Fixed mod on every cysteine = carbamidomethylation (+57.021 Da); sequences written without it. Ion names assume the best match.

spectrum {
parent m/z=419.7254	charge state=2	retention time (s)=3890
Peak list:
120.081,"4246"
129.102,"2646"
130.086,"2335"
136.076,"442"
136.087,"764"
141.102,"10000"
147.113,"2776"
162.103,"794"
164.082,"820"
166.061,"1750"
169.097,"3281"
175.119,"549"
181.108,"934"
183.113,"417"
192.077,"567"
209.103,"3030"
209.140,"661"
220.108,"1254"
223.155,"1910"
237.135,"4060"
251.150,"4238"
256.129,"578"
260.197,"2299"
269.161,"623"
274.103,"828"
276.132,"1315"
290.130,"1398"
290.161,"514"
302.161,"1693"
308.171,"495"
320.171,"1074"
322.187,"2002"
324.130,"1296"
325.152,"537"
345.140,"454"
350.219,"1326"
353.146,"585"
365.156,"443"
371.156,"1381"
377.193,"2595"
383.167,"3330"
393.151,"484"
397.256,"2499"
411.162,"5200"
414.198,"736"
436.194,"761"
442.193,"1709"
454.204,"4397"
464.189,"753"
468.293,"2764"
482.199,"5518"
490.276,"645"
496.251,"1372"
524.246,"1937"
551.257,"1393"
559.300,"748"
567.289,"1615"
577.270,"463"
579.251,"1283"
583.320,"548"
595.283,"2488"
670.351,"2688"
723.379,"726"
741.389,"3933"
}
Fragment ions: y1-H2O (129.102) | y1-NH3 (130.086) | a2 (141.102) | y1 (147.113) | b2 (169.097) | b3 (256.129) | y2 (260.197) | internal ASD (274.103) | b6 2+ (290.130) | internal AHL (322.187) | internal DAH (324.130) | internal ASDA (345.140) | b4-H2O (353.146) | b4 (371.156) | y3 (397.256) | internal SDAH (411.162) | a5 (414.198) | b5 (442.193) | y4 (468.293) | a6 (551.257) | b6 (579.251) | y5 (583.320) | y6 (670.351) | y7-H2O (723.379) | y7 (741.389)
Peptide: PASDAHLK
Conf.: firm, 99%
Not ruled out: none found
Elemental formula: C36H59N11O12
Theoretical neutral mass: 837.4345 Da
Share of listed intensity explained: 47%
Cleavages seen: 7 of 7
Precursor neutral mass: 837.436 Da
Stretches of unproven order: none

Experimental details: Proteins were cut into peptides with trypsin. MS instrument: Q Exactive.